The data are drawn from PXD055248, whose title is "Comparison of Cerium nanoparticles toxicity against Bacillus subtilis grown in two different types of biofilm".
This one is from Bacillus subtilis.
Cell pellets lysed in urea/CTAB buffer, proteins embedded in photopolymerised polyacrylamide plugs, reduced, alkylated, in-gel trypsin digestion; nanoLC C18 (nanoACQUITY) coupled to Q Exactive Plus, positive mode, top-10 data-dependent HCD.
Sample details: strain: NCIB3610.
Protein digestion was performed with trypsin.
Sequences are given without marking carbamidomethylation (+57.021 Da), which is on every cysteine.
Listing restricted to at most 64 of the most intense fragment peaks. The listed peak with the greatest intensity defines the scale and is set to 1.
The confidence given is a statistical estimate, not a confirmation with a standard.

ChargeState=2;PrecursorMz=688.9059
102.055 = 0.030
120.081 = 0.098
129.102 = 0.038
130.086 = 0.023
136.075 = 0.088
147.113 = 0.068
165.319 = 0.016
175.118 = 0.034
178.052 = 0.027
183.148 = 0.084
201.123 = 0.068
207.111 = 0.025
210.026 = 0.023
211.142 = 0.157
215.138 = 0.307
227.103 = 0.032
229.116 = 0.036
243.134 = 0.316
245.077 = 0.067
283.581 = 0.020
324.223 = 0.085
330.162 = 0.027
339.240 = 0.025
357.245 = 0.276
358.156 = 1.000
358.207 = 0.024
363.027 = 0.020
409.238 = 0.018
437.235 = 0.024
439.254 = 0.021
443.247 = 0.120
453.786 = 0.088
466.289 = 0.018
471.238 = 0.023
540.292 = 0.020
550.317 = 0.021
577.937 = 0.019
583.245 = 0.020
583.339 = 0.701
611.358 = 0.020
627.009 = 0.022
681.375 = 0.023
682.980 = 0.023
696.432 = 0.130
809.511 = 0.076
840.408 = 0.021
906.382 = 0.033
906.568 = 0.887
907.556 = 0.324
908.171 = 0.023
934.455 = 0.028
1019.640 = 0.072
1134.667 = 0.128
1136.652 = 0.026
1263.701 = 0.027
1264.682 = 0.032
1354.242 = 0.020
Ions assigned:
147.113,y1
357.245,y3
583.339,y5
696.432,y6
809.511,y7
906.568,y8
453.786,y8++
1019.640,y9
1134.667,y10
1263.701,y11
243.134,b2
358.156,b3
471.238,b4
681.375,b6
129.102,y1-H2O
130.086,y1-NH3
215.138,a2
330.162,a3
443.247,a4
183.148,int(LP-CO)
201.123,int(DL-CO)
211.142,int(LP)
229.116,int(DL)
245.077,int(ED)
324.223,int(LPI)
437.235,int(IPEP)
439.254,int(DLPI)
550.317,int(PIIPE)
102.055,imm. E
Call: LEDLPIIPEPLK [firm, 99%]
Molecular formula: C65H109N13O19
Cleavages seen: 9 of 11
Protein match: DNA topoisomerase 3 (topB, P96583)
Taxon: Bacillus subtilis
Observed mass: 1375.797 Da